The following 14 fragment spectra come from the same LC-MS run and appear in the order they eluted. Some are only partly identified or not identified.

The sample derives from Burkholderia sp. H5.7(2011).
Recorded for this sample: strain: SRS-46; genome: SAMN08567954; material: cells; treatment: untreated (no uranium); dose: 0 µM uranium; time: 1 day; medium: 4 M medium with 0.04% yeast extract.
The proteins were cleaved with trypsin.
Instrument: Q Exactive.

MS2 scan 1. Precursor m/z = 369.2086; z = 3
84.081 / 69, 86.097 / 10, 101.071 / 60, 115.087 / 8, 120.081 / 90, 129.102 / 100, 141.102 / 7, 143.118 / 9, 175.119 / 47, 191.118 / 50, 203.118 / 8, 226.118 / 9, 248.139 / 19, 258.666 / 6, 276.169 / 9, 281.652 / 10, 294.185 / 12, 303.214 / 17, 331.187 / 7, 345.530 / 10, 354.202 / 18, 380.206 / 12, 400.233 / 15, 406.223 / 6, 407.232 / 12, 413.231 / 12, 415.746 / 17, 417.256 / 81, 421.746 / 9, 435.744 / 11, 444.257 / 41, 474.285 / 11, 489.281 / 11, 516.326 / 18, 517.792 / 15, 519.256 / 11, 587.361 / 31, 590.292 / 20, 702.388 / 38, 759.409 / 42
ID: AFKD[Carbamidomethyl]AVNKR, likely
Neutral mass: 1104.604 Da
Interpreted peaks:
y1: 175.119
y2: 303.214
y3: 417.256
y4: 516.326
y4^2+: 258.666
y5: 587.361
y5^2+: 294.185
y6: 759.409
y6^2+: 380.206
y7^2+: 444.257
y8^2+: 517.792
y8^3+: 345.530
b4: 519.256
b5: 590.292
y3-NH3: 400.233
y7-NH3^2+: 435.744
a2: 191.118
internal FK: 276.169
imm K-NH3: 84.081
imm F: 120.081

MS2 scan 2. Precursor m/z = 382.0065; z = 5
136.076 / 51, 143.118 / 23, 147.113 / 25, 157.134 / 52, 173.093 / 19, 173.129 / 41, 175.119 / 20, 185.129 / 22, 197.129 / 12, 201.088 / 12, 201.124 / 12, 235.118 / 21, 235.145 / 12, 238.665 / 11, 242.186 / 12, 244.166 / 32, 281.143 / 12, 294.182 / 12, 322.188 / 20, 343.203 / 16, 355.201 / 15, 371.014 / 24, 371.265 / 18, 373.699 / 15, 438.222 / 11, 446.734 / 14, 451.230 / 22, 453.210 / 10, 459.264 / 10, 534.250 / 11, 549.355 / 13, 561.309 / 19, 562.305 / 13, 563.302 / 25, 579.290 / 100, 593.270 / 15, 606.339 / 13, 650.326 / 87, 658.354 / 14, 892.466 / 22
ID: LKVYAEATHPHSAQQPK picked at isotope +1, likely
Neutral mass: 1904.996 Da (M+1 peak)
Interpreted peaks:
y1: 147.113
y2: 244.166
y6: 658.354
y8: 892.466
y8^2+: 446.734
b2: 242.186
y3-NH3: 355.201
y8-NH3^2+: 438.222
imm Y: 136.076

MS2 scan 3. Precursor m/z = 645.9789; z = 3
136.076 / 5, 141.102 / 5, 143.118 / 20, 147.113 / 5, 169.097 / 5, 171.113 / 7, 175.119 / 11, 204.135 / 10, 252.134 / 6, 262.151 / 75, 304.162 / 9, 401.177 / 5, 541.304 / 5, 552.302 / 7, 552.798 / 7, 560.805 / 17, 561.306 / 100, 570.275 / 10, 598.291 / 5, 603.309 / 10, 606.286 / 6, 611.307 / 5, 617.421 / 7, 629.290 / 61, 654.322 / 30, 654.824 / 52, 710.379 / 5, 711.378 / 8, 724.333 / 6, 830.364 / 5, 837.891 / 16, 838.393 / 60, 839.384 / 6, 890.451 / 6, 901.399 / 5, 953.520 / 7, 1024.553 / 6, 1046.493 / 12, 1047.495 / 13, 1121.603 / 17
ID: none found
Neutral mass: 1934.915 Da

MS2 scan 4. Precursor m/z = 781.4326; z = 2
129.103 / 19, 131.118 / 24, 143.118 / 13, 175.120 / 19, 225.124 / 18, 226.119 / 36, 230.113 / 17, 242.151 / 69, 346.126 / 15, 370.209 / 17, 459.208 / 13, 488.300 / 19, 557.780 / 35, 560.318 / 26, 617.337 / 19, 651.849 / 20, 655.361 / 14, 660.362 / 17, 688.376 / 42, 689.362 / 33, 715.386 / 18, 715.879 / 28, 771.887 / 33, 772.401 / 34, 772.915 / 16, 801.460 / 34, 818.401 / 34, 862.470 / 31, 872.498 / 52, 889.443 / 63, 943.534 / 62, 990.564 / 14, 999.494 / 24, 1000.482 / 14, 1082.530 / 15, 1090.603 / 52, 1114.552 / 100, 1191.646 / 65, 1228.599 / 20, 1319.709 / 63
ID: IQQTFAALAEQGRK picked at isotope +1, confident
Modifications: none
Neutral mass: 1560.851 Da (M+1 peak)
Residues the ladder does not order: I1-Q2, Q11-K14
Interpreted peaks:
y4: 488.300
y5: 617.337
y6: 688.376
y7: 801.460
y8: 872.498
y9: 943.534
y10: 1090.603
y11: 1191.646
y12: 1319.709
y12^2+: 660.362
b2: 242.151
b3: 370.209
b6: 689.362
y1-H2O: 129.103
y12-NH3^2+: 651.849
y13-H2O^2+: 715.386
y13-NH3^2+: 715.879
b2-NH3: 225.124
internal QT: 230.113

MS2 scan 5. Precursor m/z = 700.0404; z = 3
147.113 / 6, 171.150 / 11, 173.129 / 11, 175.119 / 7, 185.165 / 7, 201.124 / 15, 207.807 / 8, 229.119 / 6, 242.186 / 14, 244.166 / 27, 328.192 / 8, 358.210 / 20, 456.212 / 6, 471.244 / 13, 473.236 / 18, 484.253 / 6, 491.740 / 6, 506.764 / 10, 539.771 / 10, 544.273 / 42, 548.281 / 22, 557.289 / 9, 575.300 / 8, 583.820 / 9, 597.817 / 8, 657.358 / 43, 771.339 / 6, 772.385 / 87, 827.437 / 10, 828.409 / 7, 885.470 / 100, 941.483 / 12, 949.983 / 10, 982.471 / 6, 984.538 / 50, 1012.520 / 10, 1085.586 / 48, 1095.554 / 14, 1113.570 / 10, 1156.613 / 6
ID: LKAGAGTGGNNATVLDIADNPK picked at isotope +1, confident
Modifications: none
Neutral mass: 2097.099 Da (M+1 peak)
Residues the ladder does not order: L1-K2, A3-N10
Interpreted peaks:
y1: 147.113
y2: 244.166
y3: 358.210
y4: 473.236
y5: 544.273
y6: 657.358
y7: 772.385
y8: 885.470
y9: 984.538
y10: 1085.586
y11: 1156.613
b2: 242.186
b10: 827.437
b11: 941.483
b11^2+: 471.244
b12: 1012.520
b12^2+: 506.764
b13: 1113.570
b13^2+: 557.289
y4-NH3: 456.212
b13-H2O: 1095.554
b13-H2O^2+: 548.281
b14-H2O^2+: 597.817
internal TV-CO: 173.129
internal TV: 201.124
internal LD: 229.119

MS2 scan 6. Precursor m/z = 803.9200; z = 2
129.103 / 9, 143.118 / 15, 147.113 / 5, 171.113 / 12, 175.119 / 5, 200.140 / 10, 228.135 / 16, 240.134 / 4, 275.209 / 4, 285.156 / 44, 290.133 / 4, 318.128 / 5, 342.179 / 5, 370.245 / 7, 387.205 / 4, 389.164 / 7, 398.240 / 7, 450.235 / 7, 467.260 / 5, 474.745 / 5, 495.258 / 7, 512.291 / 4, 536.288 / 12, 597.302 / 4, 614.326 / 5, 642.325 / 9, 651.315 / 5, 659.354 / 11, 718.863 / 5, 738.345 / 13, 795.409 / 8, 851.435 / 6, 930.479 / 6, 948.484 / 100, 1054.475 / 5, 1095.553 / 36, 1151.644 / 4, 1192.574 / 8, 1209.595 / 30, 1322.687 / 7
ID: GLNLNFPLSDSMK[Carbamyl]K, unlikely
Neutral mass: 1605.825 Da
Interpreted peaks:
y1: 147.113
y4: 536.288
y5: 651.315
y6: 738.345
y7: 851.435
y8: 948.484
y8^2+: 474.745
y9: 1095.553
y10: 1209.595
y11: 1322.687
y12^2+: 718.863
b2: 171.113
b3: 285.156
b4: 398.240
b6: 659.354
y1-H2O: 129.103
y8-H2O: 930.479
y10-NH3: 1192.574
b5-NH3: 495.258
b6-NH3: 642.325
a2: 143.118
a4: 370.245
parent-NH3^2+: 795.409
internal LN-CO: 200.140
internal LN: 228.135
internal NLN: 342.179

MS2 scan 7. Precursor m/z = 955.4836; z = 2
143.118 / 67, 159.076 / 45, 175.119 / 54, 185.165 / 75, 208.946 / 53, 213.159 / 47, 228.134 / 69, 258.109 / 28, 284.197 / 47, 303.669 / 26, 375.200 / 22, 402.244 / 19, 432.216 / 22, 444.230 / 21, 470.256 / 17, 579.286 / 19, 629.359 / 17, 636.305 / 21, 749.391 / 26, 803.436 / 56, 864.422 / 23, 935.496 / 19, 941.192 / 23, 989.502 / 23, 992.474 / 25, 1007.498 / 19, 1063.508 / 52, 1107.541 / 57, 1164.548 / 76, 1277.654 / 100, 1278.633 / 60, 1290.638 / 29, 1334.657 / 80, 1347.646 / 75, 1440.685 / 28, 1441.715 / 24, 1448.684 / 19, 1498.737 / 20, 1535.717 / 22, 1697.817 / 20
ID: VIAEYGLTAQDLGFAE[Carbamidomethyl]R, likely
Neutral mass: 1908.953 Da
Interpreted peaks:
y1: 175.119
y3: 432.216
y4: 579.286
y5: 636.305
y6: 749.391
y7: 864.422
y8: 992.474
y9: 1063.508
y10: 1164.548
y11: 1277.654
y12: 1334.657
y15: 1697.817
b2: 213.159
b3: 284.197
a2: 185.165
internal AE[Carbamidomethyl]: 258.109

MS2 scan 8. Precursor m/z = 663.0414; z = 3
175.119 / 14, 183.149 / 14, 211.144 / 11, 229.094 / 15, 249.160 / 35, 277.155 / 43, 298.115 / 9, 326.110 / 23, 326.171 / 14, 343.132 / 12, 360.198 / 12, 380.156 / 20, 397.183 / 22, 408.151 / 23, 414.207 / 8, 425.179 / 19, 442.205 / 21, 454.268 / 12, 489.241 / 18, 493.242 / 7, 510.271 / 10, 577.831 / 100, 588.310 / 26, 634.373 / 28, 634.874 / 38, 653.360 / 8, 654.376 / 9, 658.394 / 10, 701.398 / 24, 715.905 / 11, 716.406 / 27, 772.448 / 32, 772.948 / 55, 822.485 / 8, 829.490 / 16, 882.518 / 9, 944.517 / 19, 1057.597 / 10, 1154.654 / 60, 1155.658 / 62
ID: GGNNVLYLPLDKLVEQGR picked at isotope +2, confident
Modifications: none
Neutral mass: 1986.102 Da (M+2 peak)
Residues the ladder does not order: G1-N3, N4-V5, Q16-G17
Interpreted peaks:
y1: 175.119
y3: 360.198
y4: 489.241
y5: 588.310
y6: 701.398
y7: 829.490
y8: 944.517
y9: 1057.597
y10: 1154.654
y10^2+: 577.831
y11^2+: 634.373
y12^2+: 715.905
y13^2+: 772.448
b3: 229.094
b5: 442.205
b4-NH3: 326.110
b5-NH3: 425.179
a5: 414.207
internal LP-CO: 183.149
internal LP: 211.144
internal LY-CO: 249.160
internal LY: 277.155
internal PLD: 326.171
internal PLDK: 454.268
y11^2+ isotope: 634.874
y12^2+ isotope: 716.406
y13^2+ isotope: 772.948
y10 isotope: 1155.658

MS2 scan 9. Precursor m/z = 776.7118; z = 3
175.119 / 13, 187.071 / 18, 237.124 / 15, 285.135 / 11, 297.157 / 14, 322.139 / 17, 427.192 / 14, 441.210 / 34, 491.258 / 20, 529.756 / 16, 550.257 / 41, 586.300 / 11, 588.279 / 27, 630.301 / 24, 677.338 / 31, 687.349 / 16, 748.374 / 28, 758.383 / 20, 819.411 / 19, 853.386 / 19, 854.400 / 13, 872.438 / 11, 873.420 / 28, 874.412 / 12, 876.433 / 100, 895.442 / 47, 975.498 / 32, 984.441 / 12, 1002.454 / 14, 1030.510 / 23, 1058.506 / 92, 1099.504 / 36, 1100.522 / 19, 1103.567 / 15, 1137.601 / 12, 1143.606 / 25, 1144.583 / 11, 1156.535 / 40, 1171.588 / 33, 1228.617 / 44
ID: DATWRPPAYLGPEDAVFHGID picked at isotope +1, confident
Modifications: none
Neutral mass: 2327.114 Da (M+1 peak)
Residues the ladder does not order: D1-A2, T3-R5, P6-A8, H18-D21
Interpreted peaks:
y4: 441.210
y5: 588.279
y6: 687.349
y7: 758.383
y8: 873.420
y9: 1002.454
y10: 1099.504
y10^2+: 550.257
y11: 1156.535
b2: 187.071
b5: 630.301
b8: 895.442
b9: 1058.506
b9^2+: 529.756
b10: 1171.588
b10^2+: 586.300
b11: 1228.617
y9-H2O: 984.441
a9: 1030.510
internal FH: 285.135

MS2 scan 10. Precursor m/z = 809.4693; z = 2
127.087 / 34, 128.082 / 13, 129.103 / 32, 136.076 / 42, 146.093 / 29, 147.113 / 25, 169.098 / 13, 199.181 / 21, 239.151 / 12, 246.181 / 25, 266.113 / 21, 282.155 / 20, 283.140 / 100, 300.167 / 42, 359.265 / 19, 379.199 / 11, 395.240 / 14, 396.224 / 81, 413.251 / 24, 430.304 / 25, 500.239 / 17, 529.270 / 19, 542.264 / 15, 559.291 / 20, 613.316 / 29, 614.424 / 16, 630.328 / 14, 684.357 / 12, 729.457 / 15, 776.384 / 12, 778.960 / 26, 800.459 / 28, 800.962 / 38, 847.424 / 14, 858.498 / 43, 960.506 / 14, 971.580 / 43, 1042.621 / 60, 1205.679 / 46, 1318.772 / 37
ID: QK[Carbamyl]LYAIEDALALVK, probable
Modifications: carbamylation on K2
Protein match: Large ribosomal subunit protein uL1 (rplA, A0AAW3N8T4)
Neutral mass: 1616.924 Da
Residues the ladder does not order: Q1-K2, A9-L10
Interpreted peaks:
y1: 147.113
y2: 246.181
y3: 359.265
y4: 430.304
y6: 614.424
y7: 729.457
y8: 858.498
y9: 971.580
y10: 1042.621
y11: 1205.679
y12: 1318.772
b2: 300.167
b3: 413.251
b11^2+: 630.328
y1-H2O: 129.103
b2-H2O: 282.155
b2-NH3: 283.140
b3-H2O: 395.240
b3-NH3: 396.224
b4-NH3: 559.291
b9-H2O^2+: 529.270
parent-H2O^2+: 800.459
parent-NH3^2+: 800.962
imm Y: 136.076

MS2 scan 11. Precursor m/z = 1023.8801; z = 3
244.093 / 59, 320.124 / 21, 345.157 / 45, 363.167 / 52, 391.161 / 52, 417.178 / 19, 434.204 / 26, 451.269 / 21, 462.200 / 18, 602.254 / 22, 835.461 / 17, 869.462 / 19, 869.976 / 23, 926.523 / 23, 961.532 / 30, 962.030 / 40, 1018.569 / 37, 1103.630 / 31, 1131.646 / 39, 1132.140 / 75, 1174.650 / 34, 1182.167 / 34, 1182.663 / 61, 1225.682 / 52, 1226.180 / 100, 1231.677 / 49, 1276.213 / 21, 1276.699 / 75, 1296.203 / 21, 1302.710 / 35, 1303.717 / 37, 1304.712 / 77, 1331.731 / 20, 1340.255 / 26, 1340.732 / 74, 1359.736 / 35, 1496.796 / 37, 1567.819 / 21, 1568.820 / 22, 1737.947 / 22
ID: ADGFAGTSTGGLIALGLARGAPIAEIVDIYR with an aluminium ion in place of three protons (+23.958 Da); the site is not settled, possible
Neutral mass: 3068.618 Da
Interpreted peaks:
y3: 451.269
y13: 1496.796
y14: 1567.819
y16: 1737.947
y16^2+: 869.462
y18^2+: 961.532
y22^2+: 1131.646
y23^2+: 1182.167
y24^2+: 1225.682
y25^2+: 1276.213
y26^2+: 1304.712
y27^2+: 1340.255
b3: 244.093
b4: 391.161
b5: 462.200
y26-NH3^2+: 1296.203
y27-NH3^2+: 1331.731
b7-H2O: 602.254
b27-H2O^2+: 1231.677
a4: 363.167
a5: 434.204
internal DGF: 320.124
y18^2+ isotope: 962.030
y22^2+ isotope: 1132.140
y23^2+ isotope: 1182.663
y24^2+ isotope: 1226.180
y14 isotope: 1568.820

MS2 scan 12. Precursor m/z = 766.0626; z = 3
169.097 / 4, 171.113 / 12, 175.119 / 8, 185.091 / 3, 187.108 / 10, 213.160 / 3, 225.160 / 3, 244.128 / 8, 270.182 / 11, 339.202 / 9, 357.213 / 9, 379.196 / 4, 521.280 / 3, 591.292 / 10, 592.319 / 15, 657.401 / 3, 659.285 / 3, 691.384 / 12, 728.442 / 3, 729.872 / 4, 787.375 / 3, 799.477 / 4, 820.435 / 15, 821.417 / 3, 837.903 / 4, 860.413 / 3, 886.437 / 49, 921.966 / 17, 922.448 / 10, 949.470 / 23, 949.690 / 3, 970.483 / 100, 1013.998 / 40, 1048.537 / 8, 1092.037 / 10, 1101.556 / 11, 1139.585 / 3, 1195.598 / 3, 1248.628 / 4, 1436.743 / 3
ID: LGVSPAPTDLGAFVEEVAQFAR, carrying a sodium ion in place of a proton (+21.982 Da) at an undetermined site, probable
Neutral mass: 2295.166 Da
Interpreted peaks:
y1: 175.119
y4: 521.280
y5: 592.319
y6: 691.384
y7: 820.435
y8: 949.470
y9: 1048.537
y10: 1195.598
y13: 1436.743
y14^2+: 787.375
y15^2+: 837.903
y16^2+: 886.437
y17^2+: 921.966
y18^2+: 970.483
y19^2+: 1013.998
y21^2+: 1092.037
b2: 171.113
b3: 270.182
b4: 357.213
b9: 860.413
b12: 1101.556
b13: 1248.628
b4-H2O: 339.202
internal PA: 169.097
internal SP: 185.091
internal VS: 187.108
internal GVS: 244.128

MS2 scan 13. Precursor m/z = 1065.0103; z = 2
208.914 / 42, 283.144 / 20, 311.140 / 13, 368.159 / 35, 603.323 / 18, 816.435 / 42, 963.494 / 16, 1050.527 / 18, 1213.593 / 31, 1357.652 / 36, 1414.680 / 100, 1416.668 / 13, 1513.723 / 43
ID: FYGFTVGGSYSFGGVAGATNR[Methyl], likely
Neutral mass: 2128.006 Da
Interpreted peaks:
y6: 603.323
y9: 816.435
y10: 963.494
y11: 1050.527
y12: 1213.593
y14: 1357.652
y15: 1414.680
y16: 1513.723
b2: 311.140
b3: 368.159
a2: 283.144

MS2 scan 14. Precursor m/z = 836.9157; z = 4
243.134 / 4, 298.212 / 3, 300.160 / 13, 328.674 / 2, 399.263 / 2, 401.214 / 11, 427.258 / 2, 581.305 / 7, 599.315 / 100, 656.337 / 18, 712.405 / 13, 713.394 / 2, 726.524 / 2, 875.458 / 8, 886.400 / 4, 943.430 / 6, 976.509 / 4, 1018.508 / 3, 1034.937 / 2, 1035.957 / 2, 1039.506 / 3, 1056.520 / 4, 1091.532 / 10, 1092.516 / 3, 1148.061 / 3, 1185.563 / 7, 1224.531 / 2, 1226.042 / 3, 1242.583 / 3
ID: unidentified
Neutral mass: 3343.634 Da